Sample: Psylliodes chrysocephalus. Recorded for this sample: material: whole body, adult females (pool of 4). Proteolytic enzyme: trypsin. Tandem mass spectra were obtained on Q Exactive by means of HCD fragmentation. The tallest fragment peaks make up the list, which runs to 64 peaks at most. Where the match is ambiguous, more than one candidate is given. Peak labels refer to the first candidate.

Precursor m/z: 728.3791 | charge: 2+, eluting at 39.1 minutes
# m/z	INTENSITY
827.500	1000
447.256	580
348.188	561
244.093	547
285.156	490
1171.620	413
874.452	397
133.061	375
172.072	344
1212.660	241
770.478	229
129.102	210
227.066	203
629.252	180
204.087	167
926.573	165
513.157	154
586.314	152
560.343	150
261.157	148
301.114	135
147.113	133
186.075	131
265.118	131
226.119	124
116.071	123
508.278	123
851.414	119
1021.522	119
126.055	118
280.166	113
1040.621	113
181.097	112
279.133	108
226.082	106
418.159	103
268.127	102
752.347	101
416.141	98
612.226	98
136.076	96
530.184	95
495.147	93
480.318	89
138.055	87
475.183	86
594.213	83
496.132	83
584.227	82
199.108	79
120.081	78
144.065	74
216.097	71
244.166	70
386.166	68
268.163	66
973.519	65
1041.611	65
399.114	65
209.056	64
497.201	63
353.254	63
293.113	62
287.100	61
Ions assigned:
147.11 → y1
261.16 → y2
348.19 → y3
447.26 → y4
560.34 → y5
770.48 → y7
827.50 → y8
926.57 → y9
1212.66 → y12
244.09 → b2
301.11 → b3
416.14 → b4
530.18 → b5
629.25 → b6
129.10 → y1-H2O
226.08 → b2-H2O
227.07 → b2-NH3
399.11 → b4-NH3
513.16 → b5-NH3
612.23 → b6-NH3
216.10 → a2
268.16 → int GPL
287.10 → int GDN
386.17 → int GDNV
Candidate: DQGDNVGPLIVSNK (very high, 99%)
Modified residues: none | Formula: C61H102N18O23 | Monoisotopic mass: 1454.7365 Da | Error: +4.9 ppm | Matched intensity: 50% | Backbone bonds with an ion: 11 of 13 | From protein: CDGSH iron-sulfur domain-containing protein 2 homologue (PSYICH_LOCUS2289, A0A9P0CHN1) | Taxon: Psylliodes chrysocephalus | Neutral mass: 1454.744 Da